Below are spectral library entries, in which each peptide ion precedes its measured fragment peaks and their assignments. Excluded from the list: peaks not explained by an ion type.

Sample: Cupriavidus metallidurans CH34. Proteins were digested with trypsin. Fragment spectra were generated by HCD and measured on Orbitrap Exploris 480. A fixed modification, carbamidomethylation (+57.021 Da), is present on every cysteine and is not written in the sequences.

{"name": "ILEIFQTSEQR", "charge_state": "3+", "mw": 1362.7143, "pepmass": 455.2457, "Mz": [199.180, 620.299, 519.250, 356.217, 243.134, 227.174, 215.139, 175.119, 303.177, 730.350, 877.413, 432.220, 286.151, 158.093, 895.428, 233.165, 261.160], "ab": [999, 943, 929, 923, 799, 756, 750, 623, 582, 386, 385, 364, 272, 247, 205, 185, 171], "assignment": ["a2", "y5", "y4", "b3", "internal-LE", "b2", "internal-LE-CO", "y1", "y2", "y6-H2O", "y7-H2O", "y3", "y2-NH3", "y1-NH3", "y7", "internal-IF-CO", "internal-IF"]}
Conf.: 99%

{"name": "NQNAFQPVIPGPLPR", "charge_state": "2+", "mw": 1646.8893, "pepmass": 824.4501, "Mz": [945.587, 636.384, 1220.712, 243.108, 1073.649, 428.188, 357.151, 1405.799, 226.082, 175.119, 1291.741, 411.162, 619.358, 749.468, 340.126, 272.170, 1056.617, 575.253, 558.238, 155.082, 314.146, 186.088, 197.129], "ab": [999, 506, 319, 297, 257, 203, 173, 158, 145, 115, 108, 79, 74, 71, 69, 58, 55, 49, 45, 42, 41, 38, 35], "assignment": ["y9", "y6", "y11", "b2", "y10", "b4", "b3", "y13", "b2-NH3", "y1", "y12", "b4-NH3", "y6-NH3", "y7", "b3-NH3", "y2", "y10-NH3", "b5", "b5-NH3", "internal-PG", "internal-QNA", "internal-NA", "internal-PV"]}
Conf.: 99%

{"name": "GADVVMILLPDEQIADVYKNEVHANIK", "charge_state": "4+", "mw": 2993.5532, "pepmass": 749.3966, "Mz": [244.093, 1042.031, 217.137, 245.131, 343.162, 315.166, 227.175, 470.187, 358.217, 213.087, 231.116, 1500.780, 924.484, 695.021, 1215.648, 582.336, 342.129, 442.233, 445.276, 993.501, 1052.585, 374.240, 1033.517, 1429.749, 1098.574, 935.983, 414.235, 573.274, 1314.718], "ab": [999, 693, 636, 550, 520, 484, 400, 380, 331, 305, 283, 277, 275, 272, 248, 224, 220, 195, 171, 156, 153, 145, 142, 141, 138, 137, 137, 129, 125], "assignment": ["b3", "y18^2", "internal-MI-CO", "internal-MI", "b4", "a4", "internal-IL", "internal-PDEQ", "internal-MIL", "internal-PD", "internal-VM", "y13", "y8", "y18^3", "y10", "y5", "internal-PDE", "b5", "y4", "y17^2", "y9", "y3", "y18-NH3^2", "y12", "y19^2", "y16^2", "a5", "b6", "y11"]}
Conf.: 99%

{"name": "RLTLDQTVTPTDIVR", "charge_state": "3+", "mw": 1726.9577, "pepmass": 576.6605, "Mz": [700.399, 801.448, 599.352, 727.407, 810.446, 175.119, 828.459, 387.271, 350.702, 201.123, 603.346, 900.522, 405.726, 485.267, 502.300, 484.326, 215.139, 197.129], "ab": [999, 669, 612, 410, 380, 344, 332, 278, 263, 237, 223, 186, 166, 148, 147, 145, 131, 130], "assignment": ["y6", "y7", "b5", "b6", "b7-H2O", "y1", "b7", "y3", "y6^2", "internal-TV", "y5", "y8", "b7-H2O^2", "y4-NH3", "y4", "b4", "internal-LT", "internal-LT-H2O"]}
Conf.: 99%

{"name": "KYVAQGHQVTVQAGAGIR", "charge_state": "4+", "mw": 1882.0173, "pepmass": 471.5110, "Mz": [173.128, 473.283, 544.322, 547.790, 456.737, 345.224, 175.119, 556.796, 655.352, 416.265, 506.273, 784.402, 201.123, 597.332, 448.233, 158.093, 672.382, 606.334], "ab": [999, 601, 526, 492, 362, 336, 319, 231, 195, 175, 159, 156, 141, 93, 78, 76, 75, 73], "assignment": ["internal-VT-CO", "y5", "y6", "b10-H2O^2", "b8^2", "y3", "y1", "b10^2", "y7-NH3", "y4", "b9^2", "b7", "internal-VT", "b11-H2O^2", "b8-NH3^2", "y1-NH3", "y7", "b11^2"]}
Conf.: 99%